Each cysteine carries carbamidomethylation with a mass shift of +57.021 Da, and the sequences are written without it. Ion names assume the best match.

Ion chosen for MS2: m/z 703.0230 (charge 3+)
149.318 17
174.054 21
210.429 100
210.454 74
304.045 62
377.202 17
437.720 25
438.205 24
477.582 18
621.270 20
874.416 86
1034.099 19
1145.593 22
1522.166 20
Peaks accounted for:
| m/z | ion |
|---|---|
| 437.720 | y8++ |
| 621.270 | y5 |
| 874.416 | y8 |
Candidate: SALFDVIETASVPGVSEEEK (confidence 0.60)
Measured neutral mass: 2106.047 Da

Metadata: The sample was sourced from Toxoplasma gondii. Enzyme: trypsin. Spectra from Q Exactive HF.